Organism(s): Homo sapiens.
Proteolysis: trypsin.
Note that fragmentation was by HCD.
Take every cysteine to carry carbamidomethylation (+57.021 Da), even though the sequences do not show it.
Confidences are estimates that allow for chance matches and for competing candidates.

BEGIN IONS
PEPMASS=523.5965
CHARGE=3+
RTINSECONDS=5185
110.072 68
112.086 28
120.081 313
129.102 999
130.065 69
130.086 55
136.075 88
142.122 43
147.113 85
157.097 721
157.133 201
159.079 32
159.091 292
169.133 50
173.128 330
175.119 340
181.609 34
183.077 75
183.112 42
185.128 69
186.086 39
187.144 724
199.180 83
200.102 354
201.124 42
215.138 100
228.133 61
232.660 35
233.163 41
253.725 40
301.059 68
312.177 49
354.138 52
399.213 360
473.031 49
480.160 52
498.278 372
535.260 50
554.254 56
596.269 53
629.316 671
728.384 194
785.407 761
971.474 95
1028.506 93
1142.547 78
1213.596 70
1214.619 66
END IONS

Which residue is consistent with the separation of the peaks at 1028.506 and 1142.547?
The residue matching the gap of 114.041 is asparagine (N), residue mass 114.043.

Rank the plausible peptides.
(carb)-LAQANGWGVMVSHR
Probability correct: 99%

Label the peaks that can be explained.
129.102 → a1
785.407 → y7
157.097 → b1
629.316 → y5
498.278 → y4
399.213 → y3
200.102 → int(AQ)
175.119 → y1
159.091 → imm W
728.384 → y6
971.474 → y8
1028.506 → y9
1142.547 → y10
1213.596 → y11
110.072 → imm H
228.133 → b2
312.177 → y2
186.086 → int(AN)
112.086 → imm R-NH3

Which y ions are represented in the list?
y1, y2, y3, y4, y5, y6, y7, y8, y9, y10 and y11.

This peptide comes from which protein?
Alpha-enolase (ENO1, P06733), residues 359 to 372.

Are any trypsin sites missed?
No, none.

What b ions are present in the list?
b1 and b2.